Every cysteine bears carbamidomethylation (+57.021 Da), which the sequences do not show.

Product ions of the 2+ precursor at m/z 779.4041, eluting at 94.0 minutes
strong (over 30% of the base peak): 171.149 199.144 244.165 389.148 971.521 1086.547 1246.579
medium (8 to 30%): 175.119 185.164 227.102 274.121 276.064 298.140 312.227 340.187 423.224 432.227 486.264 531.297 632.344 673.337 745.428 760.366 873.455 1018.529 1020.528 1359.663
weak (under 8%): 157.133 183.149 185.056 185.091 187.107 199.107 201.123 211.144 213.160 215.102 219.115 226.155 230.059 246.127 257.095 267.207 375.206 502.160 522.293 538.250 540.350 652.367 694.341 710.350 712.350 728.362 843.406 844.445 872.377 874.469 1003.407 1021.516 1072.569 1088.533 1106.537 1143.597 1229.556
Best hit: VVICDPELTVGMPK, probability 0.99
PTMs: only the fixed ones; Molecular formula: C68H116N16O21S2; Calculated monoisotopic mass: 1556.7942 Da; Intensity explained: 71%; Backbone bonds with an ion: 11 of 13; Organism: Ruegeria pomeroyi; Order not shown by the fragments: P13-K14
Peaks accounted for: {"b2": 199.14, "y9": 971.52, "a2": 171.15, "y2": 244.17, "y11": 1246.58, "y10": 1086.55, "internal ICD": 389.15, "y4": 432.23, "internal CD": 276.06, "y12": 1359.66, "internal IC": 274.12, "y6": 632.34, "internal PEL": 340.19, "b3": 312.23, "y5": 531.30, "internal PE": 227.10, "y7": 745.43, "y9++": 486.26, "internal VI-CO": 185.16, "y2-H2O": 226.16, "internal IC-CO": 246.13, "y8": 874.47, "y3": 375.21, "internal TV": 201.12, "internal VI": 213.16, "internal PE-CO": 199.11, "y11-NH3": 1229.56, "internal CDPE": 502.16}

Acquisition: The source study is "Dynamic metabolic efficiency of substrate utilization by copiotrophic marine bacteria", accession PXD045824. Organisms in this study: Alteromonas macleodii and Ruegeria pomeroyi DSS-3. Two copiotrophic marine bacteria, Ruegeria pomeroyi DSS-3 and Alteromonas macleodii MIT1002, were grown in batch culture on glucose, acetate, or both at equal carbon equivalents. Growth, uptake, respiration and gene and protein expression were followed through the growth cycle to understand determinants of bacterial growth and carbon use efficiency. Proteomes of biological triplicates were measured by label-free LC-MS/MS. Sample details: strain: DSS-3; material: cells; medium: acetate. The protein sample was treated with trypsin for digestion. Instrument: Orbitrap Fusion.